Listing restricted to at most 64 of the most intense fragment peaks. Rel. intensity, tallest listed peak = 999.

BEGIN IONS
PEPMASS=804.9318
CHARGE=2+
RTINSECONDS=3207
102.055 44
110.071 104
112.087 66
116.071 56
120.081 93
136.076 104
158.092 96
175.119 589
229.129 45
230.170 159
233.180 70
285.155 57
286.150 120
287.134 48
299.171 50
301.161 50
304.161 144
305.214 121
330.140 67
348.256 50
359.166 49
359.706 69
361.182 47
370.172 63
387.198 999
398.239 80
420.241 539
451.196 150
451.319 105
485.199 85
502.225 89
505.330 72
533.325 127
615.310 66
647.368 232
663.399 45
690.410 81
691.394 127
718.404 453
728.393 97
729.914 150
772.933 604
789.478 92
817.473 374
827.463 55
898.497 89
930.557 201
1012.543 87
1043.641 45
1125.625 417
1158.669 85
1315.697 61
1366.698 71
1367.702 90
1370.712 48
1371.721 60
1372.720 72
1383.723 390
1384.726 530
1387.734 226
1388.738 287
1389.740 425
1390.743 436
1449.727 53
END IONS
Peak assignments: 175.119 y1 | 304.161 y2 | 451.196 y3 | 420.241 b1 | 533.325 b2 | 647.368 b3 | 718.404 b4 | 817.473 b5 | 930.557 b6 | 1043.641 b7 | 1158.669 b8 | 158.092 y1-NH3 | 286.150 y2-H2O | 287.134 y2-NH3 | 387.198 y3-CH4SO | 502.225 y4-CH4SO | 615.310 y5-CH4SO | 728.393 y6-CH4SO | 827.463 y7-CH4SO | 898.497 y8-CH4SO | 1012.543 y9-CH4SO | 1125.625 y10-CH4SO | 505.330 a2 | 690.410 a4 | 789.478 a5 | 772.933 prec-CH4SO++ | 285.155 internal NAV | 299.171 internal INA | 398.239 internal INAV | 102.055 immonium E | 112.087 immonium R-NH3 | 305.214 tag ion
Putative peptide: [+304.2071]-DINAVLIDM[+15.9949]ER - 0.99
Elemental formula: C62[13C]7H118N16[15N]2O23S | Calculated mass: 1607.8513 Da | Mass error: -1.4 ppm | Explained intensity: 60% | Protein: Double-stranded RNA-specific adenosine deaminase (ADAR, P55265) | Location: 329-339 | Organism: Homo sapiens | Order not shown by the fragments: none

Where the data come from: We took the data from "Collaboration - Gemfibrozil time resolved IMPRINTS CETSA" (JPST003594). Derived from Homo sapiens. Sample conditions: strain: PC3; fraction: 5. For digestion, trypsin was used. Fragmentation: HCD; instrument: Q Exactive.